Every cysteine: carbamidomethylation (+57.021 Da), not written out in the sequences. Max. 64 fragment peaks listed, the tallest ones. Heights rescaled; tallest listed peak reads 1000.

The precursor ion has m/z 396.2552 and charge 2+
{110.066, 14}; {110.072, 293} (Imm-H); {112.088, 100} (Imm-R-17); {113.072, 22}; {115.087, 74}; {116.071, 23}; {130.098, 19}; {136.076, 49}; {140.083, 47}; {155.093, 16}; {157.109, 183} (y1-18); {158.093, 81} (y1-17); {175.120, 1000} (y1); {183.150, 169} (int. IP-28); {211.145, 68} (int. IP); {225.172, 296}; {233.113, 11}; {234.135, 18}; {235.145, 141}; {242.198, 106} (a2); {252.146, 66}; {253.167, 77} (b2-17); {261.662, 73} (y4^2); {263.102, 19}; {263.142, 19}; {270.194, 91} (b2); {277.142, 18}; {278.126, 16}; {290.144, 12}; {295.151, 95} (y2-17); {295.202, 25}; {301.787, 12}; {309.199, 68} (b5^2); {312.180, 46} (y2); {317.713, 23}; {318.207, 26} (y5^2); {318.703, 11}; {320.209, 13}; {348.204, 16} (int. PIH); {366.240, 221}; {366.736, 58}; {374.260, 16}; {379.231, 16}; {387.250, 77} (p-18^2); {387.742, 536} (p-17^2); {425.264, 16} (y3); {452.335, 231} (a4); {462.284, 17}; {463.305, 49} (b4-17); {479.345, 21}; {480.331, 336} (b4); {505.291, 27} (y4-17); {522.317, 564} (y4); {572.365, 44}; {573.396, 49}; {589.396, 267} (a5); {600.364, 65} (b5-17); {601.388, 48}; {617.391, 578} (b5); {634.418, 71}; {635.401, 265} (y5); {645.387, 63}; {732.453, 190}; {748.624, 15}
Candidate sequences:
1. RIPIHR: 0.80
2. RIPLHR: 0.15
The sequence fits with Ile and with Leu.

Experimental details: Organism(s): Homo sapiens. Peptides were generated by digestion with trypsin. Fragmentation | HCD.